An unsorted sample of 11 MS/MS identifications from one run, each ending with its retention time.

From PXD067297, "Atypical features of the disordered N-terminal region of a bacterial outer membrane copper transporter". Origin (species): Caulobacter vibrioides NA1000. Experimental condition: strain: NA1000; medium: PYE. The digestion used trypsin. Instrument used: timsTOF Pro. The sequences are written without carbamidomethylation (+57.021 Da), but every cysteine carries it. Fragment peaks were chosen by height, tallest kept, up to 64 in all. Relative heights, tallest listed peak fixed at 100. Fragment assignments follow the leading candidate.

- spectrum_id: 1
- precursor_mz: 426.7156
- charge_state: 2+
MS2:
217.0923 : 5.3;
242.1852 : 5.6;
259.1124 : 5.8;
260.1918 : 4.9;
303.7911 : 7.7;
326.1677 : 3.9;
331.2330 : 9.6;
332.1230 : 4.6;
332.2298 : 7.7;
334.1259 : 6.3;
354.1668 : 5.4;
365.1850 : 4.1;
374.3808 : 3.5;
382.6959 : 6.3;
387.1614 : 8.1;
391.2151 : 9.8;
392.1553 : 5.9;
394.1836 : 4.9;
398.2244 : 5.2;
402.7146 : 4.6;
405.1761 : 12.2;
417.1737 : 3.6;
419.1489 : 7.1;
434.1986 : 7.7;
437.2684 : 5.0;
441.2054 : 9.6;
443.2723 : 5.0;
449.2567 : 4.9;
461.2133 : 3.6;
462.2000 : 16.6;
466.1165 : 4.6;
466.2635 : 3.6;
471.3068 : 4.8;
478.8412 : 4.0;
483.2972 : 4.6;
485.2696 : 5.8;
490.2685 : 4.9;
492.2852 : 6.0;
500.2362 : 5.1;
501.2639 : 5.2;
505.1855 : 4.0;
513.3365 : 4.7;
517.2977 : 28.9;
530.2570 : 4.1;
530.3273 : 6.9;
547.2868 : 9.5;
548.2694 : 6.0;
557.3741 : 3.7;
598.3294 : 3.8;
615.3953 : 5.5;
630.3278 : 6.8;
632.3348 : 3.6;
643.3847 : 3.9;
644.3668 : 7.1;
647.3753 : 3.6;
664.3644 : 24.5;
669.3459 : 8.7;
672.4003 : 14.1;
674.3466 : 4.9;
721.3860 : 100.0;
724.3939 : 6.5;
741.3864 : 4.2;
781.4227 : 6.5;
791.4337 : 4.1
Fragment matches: 331.2330 [y3]; 517.2977 [y5]; 664.3644 [y6]; 721.3860 [y7]; 242.1852 [y2-18]; 405.1761 [int(FGEA)]
Possible sequences:
- MGFGEALK [0.99]
Recorded at 28.4 min

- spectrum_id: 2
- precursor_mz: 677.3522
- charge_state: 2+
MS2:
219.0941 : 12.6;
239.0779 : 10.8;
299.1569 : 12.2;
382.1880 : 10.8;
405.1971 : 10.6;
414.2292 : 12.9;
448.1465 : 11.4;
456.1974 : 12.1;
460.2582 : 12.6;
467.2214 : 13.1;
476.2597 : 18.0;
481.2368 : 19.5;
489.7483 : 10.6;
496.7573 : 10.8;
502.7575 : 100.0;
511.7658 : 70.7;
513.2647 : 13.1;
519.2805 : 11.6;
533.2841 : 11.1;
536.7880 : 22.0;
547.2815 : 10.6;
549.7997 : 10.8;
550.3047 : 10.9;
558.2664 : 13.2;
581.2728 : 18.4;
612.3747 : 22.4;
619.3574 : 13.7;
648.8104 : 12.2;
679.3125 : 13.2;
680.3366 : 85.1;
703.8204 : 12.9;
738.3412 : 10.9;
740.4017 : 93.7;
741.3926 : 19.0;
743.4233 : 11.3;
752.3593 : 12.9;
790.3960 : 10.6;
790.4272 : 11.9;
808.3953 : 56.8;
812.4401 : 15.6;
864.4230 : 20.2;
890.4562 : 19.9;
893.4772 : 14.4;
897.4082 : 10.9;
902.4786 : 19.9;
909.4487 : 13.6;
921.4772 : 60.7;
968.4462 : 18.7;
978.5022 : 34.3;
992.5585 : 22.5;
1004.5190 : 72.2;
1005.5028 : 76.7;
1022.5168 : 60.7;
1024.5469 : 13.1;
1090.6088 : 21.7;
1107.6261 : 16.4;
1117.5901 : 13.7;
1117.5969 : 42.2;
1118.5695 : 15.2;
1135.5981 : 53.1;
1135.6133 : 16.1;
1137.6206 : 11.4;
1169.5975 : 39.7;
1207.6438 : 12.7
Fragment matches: 219.0941 [y2]; 513.2647 [y9(2+)]; 581.2728 [b5]; 680.3366 [b6]; 808.3953 [b7]; 921.4772 [b8]; 1022.5168 [b9]; 511.7658 [b9(2+)]; 1135.6133 [b10]; 893.4772 [y8-17]; 1004.5190 [b9-18]; 1005.5028 [b9-17]; 502.7575 [b9-18(2+)]; 1117.5969 [b10-18]; 1118.5695 [b10-17]; 467.2214 [int(TIDH)]
Possible sequences:
- NTIDHVQITIAE [0.99]
Recorded at 33.7 min

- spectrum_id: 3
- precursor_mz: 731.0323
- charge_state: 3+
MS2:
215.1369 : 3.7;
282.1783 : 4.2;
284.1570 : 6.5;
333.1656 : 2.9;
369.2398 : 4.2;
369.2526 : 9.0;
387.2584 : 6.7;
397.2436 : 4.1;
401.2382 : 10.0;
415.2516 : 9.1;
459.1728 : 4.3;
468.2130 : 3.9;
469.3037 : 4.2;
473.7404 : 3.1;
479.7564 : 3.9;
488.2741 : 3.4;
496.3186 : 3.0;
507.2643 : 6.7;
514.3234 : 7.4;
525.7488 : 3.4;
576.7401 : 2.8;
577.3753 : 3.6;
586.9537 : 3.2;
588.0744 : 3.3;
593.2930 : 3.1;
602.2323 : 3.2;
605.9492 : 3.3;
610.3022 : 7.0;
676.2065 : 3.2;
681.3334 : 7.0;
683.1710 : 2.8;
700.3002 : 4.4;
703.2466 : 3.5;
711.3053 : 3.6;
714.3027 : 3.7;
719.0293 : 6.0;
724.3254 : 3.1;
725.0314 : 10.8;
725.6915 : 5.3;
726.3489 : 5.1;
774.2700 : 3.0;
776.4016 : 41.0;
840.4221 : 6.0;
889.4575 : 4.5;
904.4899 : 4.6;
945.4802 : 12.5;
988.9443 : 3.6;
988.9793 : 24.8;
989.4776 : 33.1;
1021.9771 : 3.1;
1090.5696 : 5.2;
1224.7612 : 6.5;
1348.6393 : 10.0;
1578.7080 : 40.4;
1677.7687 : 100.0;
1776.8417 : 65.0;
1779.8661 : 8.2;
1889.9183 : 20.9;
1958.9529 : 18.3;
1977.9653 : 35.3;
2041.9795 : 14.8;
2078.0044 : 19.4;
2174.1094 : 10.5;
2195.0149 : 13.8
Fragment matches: 507.2643 [y4]; 776.4016 [y7]; 904.4899 [y8]; 488.2741 [y9(2+)]; 1090.5696 [y10]; 610.3022 [y11(2+)]; 1348.6393 [y12]; 1578.7080 [y14]; 1677.7687 [y15]; 1776.8417 [y16]; 1889.9183 [y17]; 945.4802 [y17(2+)]; 988.9793 [y18(2+)]; 2078.0044 [y19]; 215.1369 [b2]; 415.2516 [b4]; 514.3234 [b5]; 479.7564 [y9-17(2+)]; 1958.9529 [y18-18]; 284.1570 [b3-18]; 397.2436 [b4-18]; 496.3186 [b5-18]; 387.2584 [a4]; 725.0314 [prec-18(3+)]; 401.2382 [int(TSLV)]; 459.1728 [int(VDDE)]; 989.4776 [y18(2+)+i]
Possible sequences:
- LTSLVVDDEEDAKPTAGFQR [0.99]
Recorded at 30.4 min

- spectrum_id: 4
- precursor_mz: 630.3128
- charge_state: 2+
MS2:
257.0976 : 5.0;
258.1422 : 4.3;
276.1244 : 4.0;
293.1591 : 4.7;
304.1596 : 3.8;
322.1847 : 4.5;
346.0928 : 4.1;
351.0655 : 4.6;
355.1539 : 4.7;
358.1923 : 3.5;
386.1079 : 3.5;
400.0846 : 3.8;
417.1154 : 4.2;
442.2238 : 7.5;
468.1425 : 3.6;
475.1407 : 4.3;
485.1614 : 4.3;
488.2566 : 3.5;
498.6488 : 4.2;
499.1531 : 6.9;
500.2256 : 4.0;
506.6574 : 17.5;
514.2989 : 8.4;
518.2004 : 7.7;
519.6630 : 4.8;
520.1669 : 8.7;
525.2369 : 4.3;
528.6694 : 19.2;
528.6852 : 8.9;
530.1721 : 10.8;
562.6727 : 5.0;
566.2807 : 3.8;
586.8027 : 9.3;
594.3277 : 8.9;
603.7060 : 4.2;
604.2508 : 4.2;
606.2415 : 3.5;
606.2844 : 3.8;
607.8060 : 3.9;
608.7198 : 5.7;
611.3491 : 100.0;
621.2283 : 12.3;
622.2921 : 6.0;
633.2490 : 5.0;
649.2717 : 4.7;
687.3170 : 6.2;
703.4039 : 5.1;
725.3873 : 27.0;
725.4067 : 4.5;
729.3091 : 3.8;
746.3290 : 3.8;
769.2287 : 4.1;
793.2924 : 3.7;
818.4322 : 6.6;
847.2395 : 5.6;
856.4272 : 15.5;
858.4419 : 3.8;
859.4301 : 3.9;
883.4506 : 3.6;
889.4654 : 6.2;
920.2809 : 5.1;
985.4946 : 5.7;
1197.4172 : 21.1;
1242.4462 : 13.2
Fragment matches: 304.1596 [y2]; 514.2989 [y4]; 611.3491 [y5]; 725.3873 [y6]; 856.4272 [y7]; 649.2717 [b6]; 746.3290 [b7]; 594.3277 [y5-17]; 518.2004 [b5-17]; 729.3091 [b7-17]
Possible sequences:
- GFAQMNPPIRE [0.98]
Recorded at 30.1 min

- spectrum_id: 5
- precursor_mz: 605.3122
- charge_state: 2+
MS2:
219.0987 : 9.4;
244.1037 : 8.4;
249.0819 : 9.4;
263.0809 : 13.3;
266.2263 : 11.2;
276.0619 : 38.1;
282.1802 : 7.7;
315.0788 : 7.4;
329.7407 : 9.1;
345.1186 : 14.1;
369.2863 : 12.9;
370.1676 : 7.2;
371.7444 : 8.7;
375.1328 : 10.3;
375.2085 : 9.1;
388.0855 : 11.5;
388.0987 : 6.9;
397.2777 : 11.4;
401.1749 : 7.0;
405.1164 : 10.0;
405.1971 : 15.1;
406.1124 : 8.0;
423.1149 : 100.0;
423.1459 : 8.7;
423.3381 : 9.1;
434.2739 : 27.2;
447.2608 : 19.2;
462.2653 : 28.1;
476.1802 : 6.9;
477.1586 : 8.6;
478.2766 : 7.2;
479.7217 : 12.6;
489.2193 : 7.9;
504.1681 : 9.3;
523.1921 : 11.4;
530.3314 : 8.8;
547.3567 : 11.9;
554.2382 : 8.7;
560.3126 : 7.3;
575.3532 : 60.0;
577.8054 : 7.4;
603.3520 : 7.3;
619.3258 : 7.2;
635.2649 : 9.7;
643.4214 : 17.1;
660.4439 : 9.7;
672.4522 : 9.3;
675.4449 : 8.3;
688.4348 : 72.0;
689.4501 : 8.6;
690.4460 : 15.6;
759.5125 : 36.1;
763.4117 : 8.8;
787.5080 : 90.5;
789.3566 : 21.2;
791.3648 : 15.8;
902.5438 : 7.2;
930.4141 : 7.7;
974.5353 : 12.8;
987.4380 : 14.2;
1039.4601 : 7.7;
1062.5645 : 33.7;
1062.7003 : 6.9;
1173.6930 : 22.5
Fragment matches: 263.0809 [y2]; 423.1149 [y3]; 635.2649 [y5]; 462.2653 [b4]; 575.3532 [b5]; 688.4348 [b6]; 787.5080 [b7]; 1062.5645 [b9]; 504.1681 [y4-18]; 434.2739 [a4]; 547.3567 [a5]; 660.4439 [a6]; 759.5125 [a7]; 375.1328 [int(VCD)]; 397.2777 [int(GILL)]; 447.2608 [int(YGIL)]
Possible sequences:
- KYGILLVCDE [0.98]
Recorded at 38.8 min

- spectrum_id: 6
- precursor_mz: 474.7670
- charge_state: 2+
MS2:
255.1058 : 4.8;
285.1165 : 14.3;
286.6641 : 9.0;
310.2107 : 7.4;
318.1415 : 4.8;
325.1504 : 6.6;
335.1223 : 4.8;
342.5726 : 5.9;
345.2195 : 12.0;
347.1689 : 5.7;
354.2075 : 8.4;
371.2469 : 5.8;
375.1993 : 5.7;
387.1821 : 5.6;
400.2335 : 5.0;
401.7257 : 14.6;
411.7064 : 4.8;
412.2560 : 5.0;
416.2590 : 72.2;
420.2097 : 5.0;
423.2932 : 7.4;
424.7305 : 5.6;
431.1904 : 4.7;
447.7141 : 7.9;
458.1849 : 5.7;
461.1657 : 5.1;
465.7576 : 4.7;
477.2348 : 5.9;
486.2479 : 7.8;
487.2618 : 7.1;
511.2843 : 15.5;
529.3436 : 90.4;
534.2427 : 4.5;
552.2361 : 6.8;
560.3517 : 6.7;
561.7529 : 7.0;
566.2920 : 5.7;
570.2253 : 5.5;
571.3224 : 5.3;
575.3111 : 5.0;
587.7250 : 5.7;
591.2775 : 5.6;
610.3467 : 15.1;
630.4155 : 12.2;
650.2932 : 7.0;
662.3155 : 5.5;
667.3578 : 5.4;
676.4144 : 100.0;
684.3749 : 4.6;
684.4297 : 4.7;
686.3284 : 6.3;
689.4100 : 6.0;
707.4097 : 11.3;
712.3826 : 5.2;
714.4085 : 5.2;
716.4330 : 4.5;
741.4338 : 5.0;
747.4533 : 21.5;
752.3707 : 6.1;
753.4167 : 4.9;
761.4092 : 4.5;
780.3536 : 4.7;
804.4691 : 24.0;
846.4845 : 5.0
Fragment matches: 345.2195 [y3]; 416.2590 [y4]; 529.3436 [y5]; 676.4144 [y6]; 747.4533 [y7]; 804.4691 [y8]; 255.1058 [b4-18]; 465.7576 [prec-18(2+)]
Possible sequences:
- GSGAFIAGLR [0.99]
Recorded at 31.8 min

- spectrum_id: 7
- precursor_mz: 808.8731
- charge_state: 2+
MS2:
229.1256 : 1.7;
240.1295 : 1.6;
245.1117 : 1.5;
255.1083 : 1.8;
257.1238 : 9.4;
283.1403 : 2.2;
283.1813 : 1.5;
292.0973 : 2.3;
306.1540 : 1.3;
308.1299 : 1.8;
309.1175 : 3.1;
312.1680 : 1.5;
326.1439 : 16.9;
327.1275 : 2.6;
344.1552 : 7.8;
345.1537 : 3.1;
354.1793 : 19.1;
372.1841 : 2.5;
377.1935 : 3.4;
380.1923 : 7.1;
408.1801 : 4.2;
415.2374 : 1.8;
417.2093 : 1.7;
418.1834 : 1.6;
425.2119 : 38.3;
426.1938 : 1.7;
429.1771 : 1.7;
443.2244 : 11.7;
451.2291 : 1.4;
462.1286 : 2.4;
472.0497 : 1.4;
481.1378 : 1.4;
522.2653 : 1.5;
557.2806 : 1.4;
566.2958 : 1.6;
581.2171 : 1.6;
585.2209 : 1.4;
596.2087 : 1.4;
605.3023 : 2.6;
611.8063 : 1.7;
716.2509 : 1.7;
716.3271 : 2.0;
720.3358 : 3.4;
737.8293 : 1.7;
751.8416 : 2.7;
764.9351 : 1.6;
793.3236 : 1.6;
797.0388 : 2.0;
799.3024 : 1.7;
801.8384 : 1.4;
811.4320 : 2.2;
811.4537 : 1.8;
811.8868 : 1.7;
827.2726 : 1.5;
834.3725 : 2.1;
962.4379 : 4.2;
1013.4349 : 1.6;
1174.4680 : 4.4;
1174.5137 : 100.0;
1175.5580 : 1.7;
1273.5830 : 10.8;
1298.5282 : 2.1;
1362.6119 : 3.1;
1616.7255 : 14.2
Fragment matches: 306.1540 [y2]; 377.1935 [y3]; 605.3023 [y5]; 720.3358 [y6]; 834.3725 [y7]; 962.4379 [y8]; 1174.5137 [y10]; 1273.5830 [y11]; 716.3271 [y13(2+)]; 751.8416 [y14(2+)]; 257.1238 [b3]; 344.1552 [b4]; 443.2244 [b5]; 326.1439 [b4-18]; 327.1275 [b4-17]; 425.2119 [b5-18]; 426.1938 [b5-17]; 522.2653 [b6-18]; 229.1256 [a3]; 1616.7255 [prec]
Possible sequences:
- NAASVPDQNDLDAMR [0.99]
Recorded at 26.3 min

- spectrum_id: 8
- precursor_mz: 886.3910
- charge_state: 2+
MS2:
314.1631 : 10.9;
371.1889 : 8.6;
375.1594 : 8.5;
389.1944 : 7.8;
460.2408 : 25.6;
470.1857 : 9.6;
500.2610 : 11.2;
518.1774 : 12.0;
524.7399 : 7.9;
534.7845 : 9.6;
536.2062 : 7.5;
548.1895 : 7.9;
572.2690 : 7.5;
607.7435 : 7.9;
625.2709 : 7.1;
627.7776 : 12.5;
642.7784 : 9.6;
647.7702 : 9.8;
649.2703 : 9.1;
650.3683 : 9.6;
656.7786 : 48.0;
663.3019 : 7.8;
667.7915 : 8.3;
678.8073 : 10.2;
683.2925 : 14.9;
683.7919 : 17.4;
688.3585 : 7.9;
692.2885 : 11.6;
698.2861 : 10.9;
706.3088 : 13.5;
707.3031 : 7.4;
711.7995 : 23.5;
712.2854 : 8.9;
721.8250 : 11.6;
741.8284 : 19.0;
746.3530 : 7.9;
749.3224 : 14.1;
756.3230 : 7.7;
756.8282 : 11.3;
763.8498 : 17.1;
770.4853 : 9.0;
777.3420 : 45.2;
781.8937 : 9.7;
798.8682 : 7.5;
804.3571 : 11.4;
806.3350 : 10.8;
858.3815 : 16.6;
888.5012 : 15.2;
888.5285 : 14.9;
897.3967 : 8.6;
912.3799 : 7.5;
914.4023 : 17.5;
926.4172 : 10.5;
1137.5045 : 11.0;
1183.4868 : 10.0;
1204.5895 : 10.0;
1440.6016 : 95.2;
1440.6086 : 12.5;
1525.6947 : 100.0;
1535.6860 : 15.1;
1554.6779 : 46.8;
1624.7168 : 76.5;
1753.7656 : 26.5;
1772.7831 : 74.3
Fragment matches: 460.2408 [y5]; 858.3815 [y9]; 1137.5045 [y12]; 536.2062 [b5]; 706.3088 [b7]; 914.4023 [b9]; 1183.4868 [b12]; 656.7786 [b13(2+)]; 692.2885 [b14(2+)]; 1440.6016 [b15]; 777.3420 [b16(2+)]; 1624.7168 [b17]; 371.1889 [y4-18]; 524.7399 [y11-18(2+)]; 647.7702 [b13-18(2+)]; 683.2925 [b14-18(2+)]; 711.7995 [b15-18(2+)]; 1535.6860 [b16-18]; 470.1857 [int(PDGEA)]; 683.7919 [b14-18(2+)+i]
Possible sequences:
- EAGYDVAHAPDGEAGLAE [0.99]
Recorded at 26.4 min

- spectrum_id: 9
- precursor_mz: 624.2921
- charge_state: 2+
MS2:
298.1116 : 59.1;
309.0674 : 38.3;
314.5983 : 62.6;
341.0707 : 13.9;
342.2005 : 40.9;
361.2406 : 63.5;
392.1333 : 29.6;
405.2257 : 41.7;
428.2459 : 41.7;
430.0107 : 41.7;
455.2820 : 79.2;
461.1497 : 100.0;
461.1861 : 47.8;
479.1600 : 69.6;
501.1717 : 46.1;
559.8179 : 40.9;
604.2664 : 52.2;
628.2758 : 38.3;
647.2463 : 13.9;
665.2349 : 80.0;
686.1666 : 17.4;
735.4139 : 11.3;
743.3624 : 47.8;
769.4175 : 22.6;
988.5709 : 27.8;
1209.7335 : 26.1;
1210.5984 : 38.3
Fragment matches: 392.1333 [y3]; 479.1600 [y4]; 665.2349 [y5]; 342.2005 [b3]; 455.2820 [b4]; 769.4175 [b6]; 461.1497 [y4-18]
Possible sequences:
- IDIIQWSEDE [0.99]
Recorded at 47.0 min

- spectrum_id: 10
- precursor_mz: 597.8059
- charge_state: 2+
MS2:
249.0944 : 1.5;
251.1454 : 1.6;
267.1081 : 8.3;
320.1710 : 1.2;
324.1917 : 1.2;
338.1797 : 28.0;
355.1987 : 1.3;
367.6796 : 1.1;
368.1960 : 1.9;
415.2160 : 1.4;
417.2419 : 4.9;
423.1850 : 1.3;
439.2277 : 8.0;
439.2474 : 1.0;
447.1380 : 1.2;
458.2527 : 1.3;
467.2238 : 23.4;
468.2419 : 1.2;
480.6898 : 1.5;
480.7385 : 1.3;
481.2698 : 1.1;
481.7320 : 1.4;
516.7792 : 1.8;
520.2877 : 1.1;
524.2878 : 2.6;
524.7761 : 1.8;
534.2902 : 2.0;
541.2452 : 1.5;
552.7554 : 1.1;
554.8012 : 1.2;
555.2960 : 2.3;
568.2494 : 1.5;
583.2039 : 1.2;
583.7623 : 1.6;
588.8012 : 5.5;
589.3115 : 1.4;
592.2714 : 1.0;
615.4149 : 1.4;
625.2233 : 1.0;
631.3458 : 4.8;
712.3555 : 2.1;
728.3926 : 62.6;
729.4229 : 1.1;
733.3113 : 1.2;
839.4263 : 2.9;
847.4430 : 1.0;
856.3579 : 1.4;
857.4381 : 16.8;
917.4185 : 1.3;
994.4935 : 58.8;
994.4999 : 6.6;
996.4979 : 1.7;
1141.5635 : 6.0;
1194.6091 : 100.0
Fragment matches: 417.2419 [y3]; 631.3458 [y5]; 728.3926 [y6]; 857.4381 [y7]; 994.4935 [y8]; 338.1797 [b3]; 467.2238 [b4]; 524.2878 [b9(2+)]; 839.4263 [y7-18]; 320.1710 [b3-18]; 439.2277 [a4]; 588.8012 [prec-18(2+)]; 1194.6091 [prec]; 267.1081 [int(HE)]
Possible sequences:
- SLHEPVDRLE [0.99]
Recorded at 22.3 min

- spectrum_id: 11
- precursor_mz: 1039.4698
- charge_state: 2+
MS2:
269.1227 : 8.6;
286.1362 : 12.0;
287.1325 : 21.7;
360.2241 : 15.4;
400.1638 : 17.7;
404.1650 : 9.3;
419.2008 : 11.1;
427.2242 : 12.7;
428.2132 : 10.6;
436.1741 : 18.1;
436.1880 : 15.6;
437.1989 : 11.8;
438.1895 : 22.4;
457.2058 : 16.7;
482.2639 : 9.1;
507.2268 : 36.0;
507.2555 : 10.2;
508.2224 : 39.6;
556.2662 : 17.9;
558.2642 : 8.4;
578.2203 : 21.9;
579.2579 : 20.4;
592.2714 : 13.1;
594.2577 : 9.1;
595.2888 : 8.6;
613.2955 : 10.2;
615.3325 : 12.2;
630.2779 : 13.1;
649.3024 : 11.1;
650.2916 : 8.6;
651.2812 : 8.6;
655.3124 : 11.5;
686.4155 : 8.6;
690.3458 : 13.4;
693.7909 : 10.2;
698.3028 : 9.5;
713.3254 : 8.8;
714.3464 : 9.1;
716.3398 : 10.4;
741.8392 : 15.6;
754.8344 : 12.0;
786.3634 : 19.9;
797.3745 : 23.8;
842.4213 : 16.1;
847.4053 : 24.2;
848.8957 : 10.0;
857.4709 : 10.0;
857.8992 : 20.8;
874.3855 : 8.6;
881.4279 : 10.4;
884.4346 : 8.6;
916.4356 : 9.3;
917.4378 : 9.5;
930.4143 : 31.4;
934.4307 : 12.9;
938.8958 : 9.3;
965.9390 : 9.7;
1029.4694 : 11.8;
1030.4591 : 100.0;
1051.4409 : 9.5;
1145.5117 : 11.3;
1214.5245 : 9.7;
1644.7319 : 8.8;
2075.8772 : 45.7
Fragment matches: 436.1880 [y5]; 507.2268 [y6]; 649.3024 [y8]; 847.4053 [y10]; 934.4307 [y11]; 428.2132 [b4]; 556.2662 [b5]; 613.2955 [b6]; 714.3464 [b7]; 930.4143 [b9]; 1029.4694 [b10]; 916.4356 [y11-18]; 595.2888 [b6-18]; 797.3745 [b8-18]; 1214.5245 [b12-17]; 1030.4591 [prec-18(2+)]; 457.2058 [int(DVNQ)]; 917.4378 [y11-18+i]
Possible sequences:
- VDVNQGTTDVDSPTAAAAGGTM [0.99]
Recorded at 28.0 min